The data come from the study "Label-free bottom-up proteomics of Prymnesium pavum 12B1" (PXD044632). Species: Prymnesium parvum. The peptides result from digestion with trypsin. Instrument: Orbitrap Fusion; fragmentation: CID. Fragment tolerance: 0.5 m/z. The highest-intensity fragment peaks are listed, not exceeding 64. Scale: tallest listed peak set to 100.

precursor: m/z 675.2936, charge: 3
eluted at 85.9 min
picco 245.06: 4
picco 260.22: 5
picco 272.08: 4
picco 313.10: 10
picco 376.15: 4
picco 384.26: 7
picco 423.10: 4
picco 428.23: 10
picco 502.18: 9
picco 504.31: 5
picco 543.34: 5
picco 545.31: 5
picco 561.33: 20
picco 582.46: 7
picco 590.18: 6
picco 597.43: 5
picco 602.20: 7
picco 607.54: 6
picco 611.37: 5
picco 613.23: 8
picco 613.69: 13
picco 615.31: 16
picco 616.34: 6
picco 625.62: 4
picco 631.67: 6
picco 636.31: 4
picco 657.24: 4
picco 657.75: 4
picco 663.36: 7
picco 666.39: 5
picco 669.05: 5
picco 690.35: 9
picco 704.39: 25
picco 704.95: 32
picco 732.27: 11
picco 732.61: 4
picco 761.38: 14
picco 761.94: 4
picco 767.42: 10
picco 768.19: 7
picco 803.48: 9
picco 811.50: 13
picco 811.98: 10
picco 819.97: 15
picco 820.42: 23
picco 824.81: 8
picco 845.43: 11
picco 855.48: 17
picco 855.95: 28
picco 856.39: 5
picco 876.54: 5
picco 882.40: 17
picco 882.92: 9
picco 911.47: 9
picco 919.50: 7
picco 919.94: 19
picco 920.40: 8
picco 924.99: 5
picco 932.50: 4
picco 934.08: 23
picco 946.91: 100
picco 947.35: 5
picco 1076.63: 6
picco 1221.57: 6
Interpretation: VC[Carbamidomethyl]PASC[Carbamidomethyl]GIC[Carbamidomethyl]SELEGKDEL, probability 99%
Formula: C81H134N22O32S3
Precursor mass error: -5.3 ppm
Intensity explained: 38%
Backbone bonds with an ion: 12 of 17
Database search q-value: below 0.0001
Source protein: ShKT domain-containing protein (AB1Y20_023137, A0AB34JDI6)
Residues: 239-256
Measured neutral mass: 2022.859 Da
Matched peaks:
| m/z | ion |
|---|---|
| 376.15 | y3+ |
| 504.31 | y4+ |
| 561.33 | y5+ |
| 690.35 | y6+ |
| 803.48 | y7+ |
| 932.50 | y8+ |
| 260.22 | b2+ |
| 428.23 | b4+ |
| 732.27 | b7+ |
| 845.43 | b8+ |
| 1221.57 | b11+ |
| 611.37 | b11++ |
| 824.81 | b15++ |
| 882.40 | b16++ |
| 946.91 | b17++ |
| 543.34 | y5-H2O+ |
| 657.24 | b6-H2O+ |
| 704.39 | a7+ |